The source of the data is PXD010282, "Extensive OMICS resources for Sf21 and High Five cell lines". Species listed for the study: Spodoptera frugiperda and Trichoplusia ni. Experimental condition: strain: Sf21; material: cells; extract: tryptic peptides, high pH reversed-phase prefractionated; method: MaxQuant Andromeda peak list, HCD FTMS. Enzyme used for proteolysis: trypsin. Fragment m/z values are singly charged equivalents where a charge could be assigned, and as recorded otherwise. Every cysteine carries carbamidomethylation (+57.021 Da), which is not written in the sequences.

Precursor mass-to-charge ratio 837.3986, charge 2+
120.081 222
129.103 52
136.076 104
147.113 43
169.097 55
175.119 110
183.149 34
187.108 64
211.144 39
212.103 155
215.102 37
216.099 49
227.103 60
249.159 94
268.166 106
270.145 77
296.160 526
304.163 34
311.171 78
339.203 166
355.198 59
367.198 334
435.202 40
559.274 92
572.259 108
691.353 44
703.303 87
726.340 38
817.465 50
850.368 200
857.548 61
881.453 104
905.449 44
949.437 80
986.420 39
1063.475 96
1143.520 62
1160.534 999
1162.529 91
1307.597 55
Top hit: [Gln->pyro-Glu]-QLAAFPNVFMHMER (confident)
Chemical formula: C76H112N20O19S2
Precursor error: -1.6 ppm
Backbone bonds with an ion: 11 of 13
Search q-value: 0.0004
Measured neutral mass: 1672.783 Da
Residues whose order the peaks leave open: Q1-A3
Annotation:
ion	m/z
y1 +R	175.119
y2 +E	304.163
y3 +M	435.202
y4 +H	572.259
y5 +M	703.303
y6 +F	850.368
y7 +V	949.437
y8 +N	1063.475
y9 +P	1160.534
y10 +F	1307.597
b3 +[Gln->pyro-Glu]-QLA	296.160
b4 +A	367.198
a3	268.166
a4	339.203
int. PN	212.103
int. PNV	311.171
int. PNVFMH	726.340
immonium F	120.081